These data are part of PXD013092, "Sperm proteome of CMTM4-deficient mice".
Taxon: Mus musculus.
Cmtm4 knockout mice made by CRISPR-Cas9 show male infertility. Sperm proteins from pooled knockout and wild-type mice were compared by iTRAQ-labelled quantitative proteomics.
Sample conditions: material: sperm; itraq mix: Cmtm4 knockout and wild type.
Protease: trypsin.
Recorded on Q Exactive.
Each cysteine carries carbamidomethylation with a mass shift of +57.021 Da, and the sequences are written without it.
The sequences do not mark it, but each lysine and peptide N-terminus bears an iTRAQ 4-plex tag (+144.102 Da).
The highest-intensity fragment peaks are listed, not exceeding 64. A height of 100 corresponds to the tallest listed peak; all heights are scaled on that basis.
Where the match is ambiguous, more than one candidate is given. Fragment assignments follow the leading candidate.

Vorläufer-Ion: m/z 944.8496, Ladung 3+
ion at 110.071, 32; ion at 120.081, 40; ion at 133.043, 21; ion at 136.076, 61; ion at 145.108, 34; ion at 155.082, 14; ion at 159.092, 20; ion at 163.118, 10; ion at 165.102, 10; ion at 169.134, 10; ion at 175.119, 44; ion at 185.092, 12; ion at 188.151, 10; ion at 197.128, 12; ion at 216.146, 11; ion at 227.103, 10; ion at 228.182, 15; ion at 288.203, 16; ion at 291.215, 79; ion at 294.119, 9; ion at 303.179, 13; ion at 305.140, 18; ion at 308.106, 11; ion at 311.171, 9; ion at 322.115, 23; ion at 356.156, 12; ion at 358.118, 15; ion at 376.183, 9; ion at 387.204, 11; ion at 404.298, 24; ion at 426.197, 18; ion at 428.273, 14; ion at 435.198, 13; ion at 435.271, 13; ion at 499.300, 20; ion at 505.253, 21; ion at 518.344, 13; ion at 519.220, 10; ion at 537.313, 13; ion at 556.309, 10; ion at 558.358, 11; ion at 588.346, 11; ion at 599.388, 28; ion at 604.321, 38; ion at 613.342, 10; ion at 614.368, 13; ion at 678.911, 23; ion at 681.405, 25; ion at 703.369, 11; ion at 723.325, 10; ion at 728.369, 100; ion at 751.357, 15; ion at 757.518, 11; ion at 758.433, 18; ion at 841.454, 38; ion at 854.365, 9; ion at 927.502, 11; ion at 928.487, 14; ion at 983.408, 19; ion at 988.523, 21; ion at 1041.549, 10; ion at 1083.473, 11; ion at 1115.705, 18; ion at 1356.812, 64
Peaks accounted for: 175.119 -> y1; 288.203 -> y2; 599.388 -> y5; 1115.705 -> y8; 558.358 -> y8++; 1356.812 -> y11; 678.911 -> y11++; 216.146 -> b1; 303.179 -> b2; 499.300 -> b4; 613.342 -> b5; 728.369 -> b6; 841.454 -> b7; 988.523 -> b8; 188.151 -> a1; 311.171 -> int. PVN; 426.197 -> int. PVND; 758.433 -> int. PGSPFK; 120.081 -> F immonium; 133.043 -> C(cam) immonium; 145.108 -> whole tag
Leading candidate: ASPVNDIFCQSLPGSPFKPLTLR
P(correct): 99%
Modifications: only the fixed ones; Theoretical neutral mass: 2831.5248 Da; Mass error: +0.8 ppm; Backbone bonds with an ion: 12 of 22; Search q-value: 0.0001; Species: Mus musculus; Order not fixed by the main ion series: P3-V4, C9-L12, P13-S15, P16-K18, P19-T21